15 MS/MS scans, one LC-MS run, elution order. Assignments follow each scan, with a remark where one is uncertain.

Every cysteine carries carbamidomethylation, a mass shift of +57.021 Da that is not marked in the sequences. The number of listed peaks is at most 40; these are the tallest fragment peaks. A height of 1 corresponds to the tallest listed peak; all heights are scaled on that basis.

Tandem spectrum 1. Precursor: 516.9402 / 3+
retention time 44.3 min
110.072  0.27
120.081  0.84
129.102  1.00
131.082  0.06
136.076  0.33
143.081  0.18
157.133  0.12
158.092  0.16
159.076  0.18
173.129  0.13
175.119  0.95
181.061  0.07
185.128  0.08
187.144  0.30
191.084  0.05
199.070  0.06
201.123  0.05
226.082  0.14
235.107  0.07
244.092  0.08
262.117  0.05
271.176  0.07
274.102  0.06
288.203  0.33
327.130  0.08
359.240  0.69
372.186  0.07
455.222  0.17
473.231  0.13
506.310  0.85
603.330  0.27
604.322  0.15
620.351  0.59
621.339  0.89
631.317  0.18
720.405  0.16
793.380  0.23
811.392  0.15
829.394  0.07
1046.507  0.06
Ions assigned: 175.119: y1, 621.339: y5, 506.310: y4, 120.081: imm(F), 359.240: y3, 288.203: y2, 159.076: GT internal, 158.092: y1-NH3, 720.405: y6, 811.392: b8-H2O, 226.082: b2-H2O, 173.129: TV-CO internal, 157.133: AI-CO internal, 185.128: AI internal, 244.092: b2, 271.176: y2-NH3, 372.186: KEGG internal, 131.082: GT-CO internal, 201.123: TV internal
Suggested sequence: ENLKEGGTVN(deam)FAIR, probability 90%

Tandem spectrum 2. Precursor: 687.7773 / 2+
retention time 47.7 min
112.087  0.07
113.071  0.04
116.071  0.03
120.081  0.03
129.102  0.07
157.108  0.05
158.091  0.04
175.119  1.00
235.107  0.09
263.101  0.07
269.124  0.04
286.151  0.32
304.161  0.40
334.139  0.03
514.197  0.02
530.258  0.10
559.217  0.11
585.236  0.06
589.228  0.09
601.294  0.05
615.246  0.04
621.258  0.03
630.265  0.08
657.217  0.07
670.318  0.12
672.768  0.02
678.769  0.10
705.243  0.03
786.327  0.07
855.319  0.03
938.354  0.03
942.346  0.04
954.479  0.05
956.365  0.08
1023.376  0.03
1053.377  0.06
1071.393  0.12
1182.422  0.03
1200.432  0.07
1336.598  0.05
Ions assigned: 175.119: y1, 304.161: y2, 286.151: y2-H2O, 670.318: y6-H2O, 1071.393: b10, 530.258: y4, 678.769: prec-H2O(2+), 235.107: a2, 630.265: y11(2+), 112.087: imm(R-NH3), 1200.432: b11, 263.101: b2, 1053.377: b10-H2O, 157.108: y1-H2O, 601.294: y5, 158.091: y1-NH3, 942.346: b9, 1182.422: b11-H2O, 120.081: imm(F), 334.139: b3, 621.258: y11-H2O(2+)
Suggested sequence: DFASIDSAPEER with a calcium ion in place of two protons (+37.947 Da); the site is not settled, probability 90%

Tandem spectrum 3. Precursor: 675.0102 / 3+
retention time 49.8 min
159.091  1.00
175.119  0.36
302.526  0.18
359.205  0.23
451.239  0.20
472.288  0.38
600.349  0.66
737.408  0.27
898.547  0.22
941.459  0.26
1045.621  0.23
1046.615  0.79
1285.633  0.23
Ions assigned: 159.091: imm(W), 600.349: y5, 472.288: y4, 175.119: y1, 737.408: y6, 941.459: b8, 359.205: y3, 1285.633: b11
Suggested sequence: NEARLELDGTWHQISPR as its M+1 isotope, probability 90%

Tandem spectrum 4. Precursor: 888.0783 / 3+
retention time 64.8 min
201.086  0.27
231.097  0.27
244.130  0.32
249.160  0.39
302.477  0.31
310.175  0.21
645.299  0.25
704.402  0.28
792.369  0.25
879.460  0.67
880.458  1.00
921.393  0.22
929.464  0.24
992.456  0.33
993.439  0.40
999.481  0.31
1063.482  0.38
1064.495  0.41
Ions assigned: 1064.495: y9+i, 249.160: a2, 1063.482: y9, 992.456: y8, 999.481: b19-H2O(2+), 645.299: y5, 792.369: y6, 921.393: y7, 310.175: y2
Suggested sequence: LYDKLSGMTGTAETEAAEFM(ox)STYK as its M+2 isotope, probability 90%

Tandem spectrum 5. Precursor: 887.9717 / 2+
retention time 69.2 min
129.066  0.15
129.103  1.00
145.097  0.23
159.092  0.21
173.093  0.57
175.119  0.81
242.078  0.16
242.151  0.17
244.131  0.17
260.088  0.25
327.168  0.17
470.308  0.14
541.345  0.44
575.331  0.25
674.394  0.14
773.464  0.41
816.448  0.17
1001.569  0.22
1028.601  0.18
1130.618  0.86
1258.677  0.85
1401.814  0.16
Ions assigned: 1130.618: y9, 1258.677: y10, 175.119: y1, 173.093: b2, 773.464: y6, 575.331: y4, 145.097: a2, 1001.569: y8, 159.092: imm(W), 244.131: DK internal, 674.394: y5
Suggested sequence: TATDKQEDIVVTLWR, probability 80%; TATDKEQDIVVTLWR, probability 10%; TATDKQEDLVVTLWR, probability 10%

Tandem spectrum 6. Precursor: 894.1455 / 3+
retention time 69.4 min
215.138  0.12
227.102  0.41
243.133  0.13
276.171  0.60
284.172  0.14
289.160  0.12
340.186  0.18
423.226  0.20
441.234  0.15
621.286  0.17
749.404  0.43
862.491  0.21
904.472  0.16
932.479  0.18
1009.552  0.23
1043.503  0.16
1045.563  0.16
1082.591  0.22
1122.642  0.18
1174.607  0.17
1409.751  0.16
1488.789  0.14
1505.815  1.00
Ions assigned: 1505.815: y14, 276.171: b2, 749.404: y6, 227.102: EP internal, 1009.552: y8, 862.491: y7, 1122.642: y9, 340.186: PEL internal, 621.286: b5, 1174.607: b10, 1043.503: b9-H2O, 441.234: PELT internal, 284.172: y2, 1488.789: y14-NH3, 243.133: EL internal, 215.138: LT internal
Suggested sequence: FKSEEPELTLPASGALFIHQSLHK as its M+1 isotope, probability 90%

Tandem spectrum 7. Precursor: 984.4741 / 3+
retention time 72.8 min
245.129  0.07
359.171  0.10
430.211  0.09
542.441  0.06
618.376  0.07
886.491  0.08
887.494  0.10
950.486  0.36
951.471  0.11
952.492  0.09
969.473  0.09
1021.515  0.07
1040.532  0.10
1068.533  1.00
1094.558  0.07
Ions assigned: 1068.533: b9, 950.486: y10, 951.471: b8-H2O, 1040.532: a9, 359.171: PFN internal, 430.211: PFNA internal, 969.473: b8, 1021.515: y11, 245.129: PF internal
Suggested sequence: DQETREPLVPFNASGTDAAPM(ox)GAFAAAAK as its M+2 isotope, probability 50%; DQETREPLVPFN(deam)ASGTDAAPM(ox)GAFAAAAK as its M+1 isotope, probability 10%
A deamidated peptide is hard to tell from a heavier isotope of the unmodified one.

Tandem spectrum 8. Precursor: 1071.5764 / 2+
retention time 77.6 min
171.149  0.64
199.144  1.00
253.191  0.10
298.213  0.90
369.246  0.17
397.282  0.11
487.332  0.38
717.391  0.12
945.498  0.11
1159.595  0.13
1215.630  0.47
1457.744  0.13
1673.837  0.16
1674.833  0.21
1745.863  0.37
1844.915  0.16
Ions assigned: 199.144: b2, 298.213: b3, 171.149: a2, 1215.630: y11, 487.332: y4, 1674.833: y15+i, 1673.837: y15, 1457.744: y13, 717.391: y6, 945.498: y8, 397.282: b4
Suggested sequence: VVVVATDELGNVDLDDLRAK as its M+1 isotope, probability 90%

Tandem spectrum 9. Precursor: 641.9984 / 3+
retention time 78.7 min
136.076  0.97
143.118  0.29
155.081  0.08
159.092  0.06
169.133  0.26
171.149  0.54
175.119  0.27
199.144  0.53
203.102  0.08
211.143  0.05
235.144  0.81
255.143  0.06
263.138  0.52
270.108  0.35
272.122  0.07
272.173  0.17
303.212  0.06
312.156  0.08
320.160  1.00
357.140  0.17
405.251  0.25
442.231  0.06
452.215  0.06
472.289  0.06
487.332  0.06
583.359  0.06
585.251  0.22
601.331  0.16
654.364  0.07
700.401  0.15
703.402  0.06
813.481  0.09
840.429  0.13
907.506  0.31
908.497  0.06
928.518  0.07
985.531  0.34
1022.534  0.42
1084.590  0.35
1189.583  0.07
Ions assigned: 320.160: b3, 136.076: imm(Y), 235.144: a2, 263.138: b2, 1022.534: y9, 270.108: PGD internal, 907.506: y8, 585.251: PGDSLN(deam) internal, 357.140: PGDS internal, 155.081: PG internal, 487.332: y4, 703.402: y6, 303.212: y2, 211.143: IP internal
Suggested sequence: VYGIPGDSLN(deam)GFTDALRK, probability 60%; VYGLPGDSLN(deam)GFTDALRK, probability 30%
Leucine and isoleucine cannot be told apart here.

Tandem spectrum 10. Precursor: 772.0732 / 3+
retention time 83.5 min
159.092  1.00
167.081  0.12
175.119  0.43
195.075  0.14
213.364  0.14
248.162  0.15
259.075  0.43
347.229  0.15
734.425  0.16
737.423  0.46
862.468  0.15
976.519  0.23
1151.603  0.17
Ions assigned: 159.092: imm(W), 737.423: y6, 976.519: b8, 1151.603: y10, 734.425: b6, 862.468: b7, 347.229: y3, 248.162: y2
Suggested sequence: VRYTTIQNWSNNVYNLVTK as its M+1 isotope, probability 90%

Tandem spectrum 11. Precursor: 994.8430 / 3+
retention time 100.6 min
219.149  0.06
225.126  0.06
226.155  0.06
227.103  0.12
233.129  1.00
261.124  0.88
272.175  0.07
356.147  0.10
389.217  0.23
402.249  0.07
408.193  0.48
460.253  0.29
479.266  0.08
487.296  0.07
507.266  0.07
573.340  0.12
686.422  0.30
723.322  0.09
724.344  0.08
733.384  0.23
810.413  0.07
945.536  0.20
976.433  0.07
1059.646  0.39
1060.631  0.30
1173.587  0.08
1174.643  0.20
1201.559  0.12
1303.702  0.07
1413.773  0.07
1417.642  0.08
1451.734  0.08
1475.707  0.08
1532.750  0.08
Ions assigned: 233.129: a2, 261.124: b2, 408.193: b3, 686.422: y6, 460.253: y4, 389.217: y3, 1174.643: y10, 945.536: y8-NH3, 573.340: y5, 227.103: PE internal, 723.322: b6, 479.266: a4, 1532.750: b13, 1303.702: y11, 507.266: b4, 487.296: PYIL internal
Suggested sequence: PYFVTDPERQEAVFEDPYILIANQK, probability 90%

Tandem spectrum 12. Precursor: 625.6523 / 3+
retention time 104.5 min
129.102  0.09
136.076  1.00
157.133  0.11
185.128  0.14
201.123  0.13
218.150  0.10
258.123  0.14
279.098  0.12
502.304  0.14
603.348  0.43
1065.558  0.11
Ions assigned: 136.076: imm(Y), 603.348: y6, 502.304: y5, 185.128: AI internal, 258.123: b2, 201.123: y2-NH3, 279.098: DY internal, 157.133: AI-CO internal, 218.150: y2, 129.102: y1-H2O
Suggested sequence: WAISSSFTDYITGNIAK as its M+1 isotope, probability 90%

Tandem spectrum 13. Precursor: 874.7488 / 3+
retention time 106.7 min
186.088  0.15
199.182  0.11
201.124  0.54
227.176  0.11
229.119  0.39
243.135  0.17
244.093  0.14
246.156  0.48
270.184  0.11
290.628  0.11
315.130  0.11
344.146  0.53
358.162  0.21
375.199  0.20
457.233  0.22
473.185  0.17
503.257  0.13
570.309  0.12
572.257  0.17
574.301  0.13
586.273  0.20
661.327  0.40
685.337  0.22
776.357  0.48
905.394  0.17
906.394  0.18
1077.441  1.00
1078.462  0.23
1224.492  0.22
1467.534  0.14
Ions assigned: 1077.441: y10, 201.124: a2, 344.146: b3, 776.357: y7, 246.156: y2, 661.327: y6, 229.119: b2, 457.233: b4, 1224.492: y11, 685.337: b6, 358.162: DLE internal, 586.273: b5, 375.199: y3, 906.394: y8+i, 243.135: LE internal, 905.394: y8, 473.185: DDLE internal, 186.088: AN internal, 244.093: NE internal, 574.301: y5, 503.257: y4, 199.182: LI-CO internal, 227.176: LI internal, 315.130: ANE internal
Suggested sequence: LDDLEVLIGLANEM(ox)GDEDSAQEAR as its M+3 isotope, probability 98%

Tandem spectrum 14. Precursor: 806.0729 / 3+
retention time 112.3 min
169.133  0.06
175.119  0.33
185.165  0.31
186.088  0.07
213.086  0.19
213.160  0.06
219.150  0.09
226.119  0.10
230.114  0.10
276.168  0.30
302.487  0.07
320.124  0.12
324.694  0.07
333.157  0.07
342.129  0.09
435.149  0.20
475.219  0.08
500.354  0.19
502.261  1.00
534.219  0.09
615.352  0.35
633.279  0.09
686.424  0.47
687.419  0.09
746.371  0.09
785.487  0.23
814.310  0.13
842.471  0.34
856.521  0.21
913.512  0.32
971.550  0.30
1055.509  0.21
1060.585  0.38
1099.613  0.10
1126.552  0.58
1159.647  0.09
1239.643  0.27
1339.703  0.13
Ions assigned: 686.424: y6, 175.119: y1, 185.165: a2, 971.550: y9, 785.487: y7, 856.521: y8, 435.149: DGFD internal, 500.354: y4, 320.124: DGF internal, 230.114: GAT internal, 1099.613: y10, 746.371: b7, 342.129: PED internal, 213.160: b2
Suggested sequence: VIDGFDVPEDGATQDAVADLIVR as its M+1 isotope, probability 45%; VIDGFDVPDEGATQDAVADLLVR as its M+1 isotope, probability 45%
The evidence is split between these peptides.

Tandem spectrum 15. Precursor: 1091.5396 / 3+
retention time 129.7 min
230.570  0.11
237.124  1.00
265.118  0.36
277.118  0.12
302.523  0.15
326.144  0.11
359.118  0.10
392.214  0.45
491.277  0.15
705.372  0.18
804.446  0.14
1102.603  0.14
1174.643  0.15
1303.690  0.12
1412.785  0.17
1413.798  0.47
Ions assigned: 392.214: y4, 705.372: y7, 491.277: y5, 804.446: y8, 1102.603: y11
Suggested sequence: TADAADYSLGQELTVDGLFEAGQLVDVVGTSK as its M+3 isotope, probability 40%; TADAADYSLGQ(deam)ELTVDGLFEAGQLVDVVGTSK as its M+2 isotope, probability 15%
A deamidated peptide is hard to tell from a heavier isotope of the unmodified one.

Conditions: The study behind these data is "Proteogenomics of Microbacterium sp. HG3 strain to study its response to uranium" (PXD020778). The sample originates from Microbacterium sp. The study examines the proteome of Microbacterium sp. HG3 exposed to 10 µM uranyl nitrate compared with unexposed control cultures. Samples were taken 30 min, 4 h and 24 h after exposure, and spectra were searched against a protein database derived from the strain's complete genome. Conditions of this sample: strain: HG3. Peptides were generated by digestion with trypsin. Which instrument? Q Exactive HF.